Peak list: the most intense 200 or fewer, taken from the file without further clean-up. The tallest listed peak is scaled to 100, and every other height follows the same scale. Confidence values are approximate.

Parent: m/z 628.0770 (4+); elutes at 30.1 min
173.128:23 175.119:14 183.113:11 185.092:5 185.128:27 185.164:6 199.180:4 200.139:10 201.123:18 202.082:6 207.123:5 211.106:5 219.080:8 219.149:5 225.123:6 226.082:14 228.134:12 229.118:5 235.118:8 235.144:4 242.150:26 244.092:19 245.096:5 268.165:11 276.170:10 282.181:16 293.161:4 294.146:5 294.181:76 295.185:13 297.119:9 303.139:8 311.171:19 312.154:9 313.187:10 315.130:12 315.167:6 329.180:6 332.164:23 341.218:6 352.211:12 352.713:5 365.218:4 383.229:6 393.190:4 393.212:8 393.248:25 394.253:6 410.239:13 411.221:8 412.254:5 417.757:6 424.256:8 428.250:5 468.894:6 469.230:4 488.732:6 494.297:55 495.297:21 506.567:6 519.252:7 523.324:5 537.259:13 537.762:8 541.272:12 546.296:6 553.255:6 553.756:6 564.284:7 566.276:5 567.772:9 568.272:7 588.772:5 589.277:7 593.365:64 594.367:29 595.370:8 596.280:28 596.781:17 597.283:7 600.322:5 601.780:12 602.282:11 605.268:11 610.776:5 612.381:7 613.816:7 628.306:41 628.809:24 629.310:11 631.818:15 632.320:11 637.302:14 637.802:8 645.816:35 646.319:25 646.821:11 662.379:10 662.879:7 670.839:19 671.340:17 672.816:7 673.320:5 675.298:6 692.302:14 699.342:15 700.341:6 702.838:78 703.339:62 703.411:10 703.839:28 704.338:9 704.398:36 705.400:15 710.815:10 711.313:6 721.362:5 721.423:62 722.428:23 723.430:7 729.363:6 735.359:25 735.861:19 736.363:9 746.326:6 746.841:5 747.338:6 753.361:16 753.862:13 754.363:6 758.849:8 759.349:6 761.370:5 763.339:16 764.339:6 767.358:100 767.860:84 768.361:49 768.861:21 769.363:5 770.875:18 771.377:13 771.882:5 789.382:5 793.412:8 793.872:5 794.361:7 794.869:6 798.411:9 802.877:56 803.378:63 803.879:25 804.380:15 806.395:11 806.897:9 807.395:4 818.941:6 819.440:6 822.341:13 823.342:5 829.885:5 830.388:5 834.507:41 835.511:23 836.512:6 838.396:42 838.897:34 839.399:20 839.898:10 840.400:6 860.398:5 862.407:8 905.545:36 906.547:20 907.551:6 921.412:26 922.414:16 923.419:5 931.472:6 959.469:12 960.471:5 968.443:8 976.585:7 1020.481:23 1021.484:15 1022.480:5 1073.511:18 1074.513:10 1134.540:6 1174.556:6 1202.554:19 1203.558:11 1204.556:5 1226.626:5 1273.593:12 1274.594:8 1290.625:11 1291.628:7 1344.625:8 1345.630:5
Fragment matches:
internal-VT-CO: 173.128
internal-VT-H2O: 183.113
b2+: 185.128
internal-QV-CO: 200.139
internal-VT: 201.123
internal-PH-CO: 207.123
internal-AM[Oxidation]: 219.080
internal-NE-H2O: 226.082
internal-QV: 228.134
internal-PH: 235.118
internal-LQ: 242.150
internal-NE: 244.092
internal-M[Oxidation]P: 245.096
b3-CH4SO+: 268.165
y2-H2O+: 276.170
y2+: 294.181
y2+ iso1: 295.185
internal-NEA-H2O: 297.119
internal-QVT-H2O: 311.171
internal-ALQ: 313.187
internal-NEA: 315.130
internal-QVT: 329.180
b3+: 332.164
internal-LQV: 341.218
y6-H2O++: 352.211
y6-H2O++ iso1: 352.713
b4-CH4SO+: 365.218
y3+: 393.248
y3+ iso1: 394.253
internal-ALQV: 412.254
y7++: 417.757
internal-QVTV: 428.250
b13+++: 468.894
b13+++ iso1: 469.230
y4+: 494.297
y4+ iso1: 495.297
b5+: 566.276
b10++: 567.772
b10++ iso1: 568.272
y5+: 593.365
y5+ iso1: 594.367
y5+ iso2: 595.370
b11++: 596.280
b11++ iso1: 596.781
b11++ iso2: 597.283
b12++: 645.816
b12++ iso1: 646.319
b12++ iso2: 646.821
b13++: 702.838
b13++ iso1: 703.339
y6-H2O+: 703.411
b13++ iso2: 703.839
b13++ iso3: 704.338
y6-NH3+: 704.398
y6-NH3+ iso1: 705.400
y6+: 721.423
y6+ iso1: 722.428
y6+ iso2: 723.430
b14-NH3++: 758.849
b14-NH3++ iso1: 759.349
b14++: 767.358
b14++ iso1: 767.860
b14++ iso2: 768.361
b14++ iso3: 768.861
b7+: 793.412
b15-H2O++: 793.872
b15-NH3++: 794.361
b15-NH3++ iso1: 794.869
b15++: 802.877
b15++ iso1: 803.378
b15++ iso2: 803.879
b15++ iso3: 804.380
b16-NH3++: 829.885
b16-NH3++ iso1: 830.388
y7+: 834.507
y7+ iso1: 835.511
y7+ iso2: 836.512
b16++: 838.396
b16++ iso1: 838.897
b16++ iso2: 839.399
b16++ iso3: 839.898
y8+: 905.545
y8+ iso1: 906.547
y8+ iso2: 907.551
y9+: 976.585
b10+: 1134.540
b12-CH4SO+: 1226.626
b12-NH3+: 1273.593
b12-NH3+ iso1: 1274.594
b12+: 1290.625
b12+ iso1: 1291.628
ID: IAM[Oxidation]PHARPEDGVNEAALQVTVFK (0.99)
Calculated monoisotopic mass: 2508.2795 Da | Bonds covered: 16 of 22 | Species: Aliivibrio salmonicida | Order taken from the database: I1-A2, P4-H5, A6-R7, P8-D10, F22-K23

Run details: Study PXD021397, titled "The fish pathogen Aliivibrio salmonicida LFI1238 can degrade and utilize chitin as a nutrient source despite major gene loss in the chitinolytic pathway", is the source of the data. Sample: Aliivibrio salmonicida LFI1238. Enzymatic digestion was performed using trypsin. Measured on Q Exactive (HCD).